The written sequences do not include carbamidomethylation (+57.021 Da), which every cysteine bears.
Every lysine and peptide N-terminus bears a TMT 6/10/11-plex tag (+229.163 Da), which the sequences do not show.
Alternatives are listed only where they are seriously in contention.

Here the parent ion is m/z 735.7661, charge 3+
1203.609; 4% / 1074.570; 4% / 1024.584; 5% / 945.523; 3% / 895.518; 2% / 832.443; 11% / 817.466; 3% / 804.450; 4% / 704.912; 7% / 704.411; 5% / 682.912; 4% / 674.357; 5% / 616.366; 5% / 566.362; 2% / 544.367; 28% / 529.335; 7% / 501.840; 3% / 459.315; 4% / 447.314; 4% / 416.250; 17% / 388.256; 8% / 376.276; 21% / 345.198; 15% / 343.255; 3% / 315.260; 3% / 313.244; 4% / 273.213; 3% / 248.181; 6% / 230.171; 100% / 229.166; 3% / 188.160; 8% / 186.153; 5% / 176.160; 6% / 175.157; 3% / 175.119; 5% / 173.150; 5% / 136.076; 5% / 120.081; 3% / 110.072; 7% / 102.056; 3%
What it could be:
- WLSSEIEETKPAK (confidence 0.99)
Monoisotopic mass: 2204.2661 Da
Precursor mass error: +4.7 ppm
Backbone bonds with an ion: 10 of 12
Protein match: NADH dehydrogenase [ubiquinone] 1 alpha subcomplex subunit 9, mitochondrial (Ndufa9, Q9DC69)
Taxon: Mus musculus
Measured neutral mass: 2204.276 Da
Annotated peaks: 102.056 immonium E, 230.171 whole tag, 376.276 y1, 388.256 a1, 416.250 b1, 447.314 y2, 501.840 y5^2, 529.335 b2, 544.367 y3, 566.362 y6^2, 616.366 b3, 804.450 a5, 832.443 b5, 895.518 y12^2, 945.523 b6, 1074.570 b7, 1203.609 b8

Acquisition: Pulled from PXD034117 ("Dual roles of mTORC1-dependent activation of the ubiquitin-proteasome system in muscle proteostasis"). The material is from Mus musculus. The protease here was trypsin. Spectra were acquired on Q Exactive HF.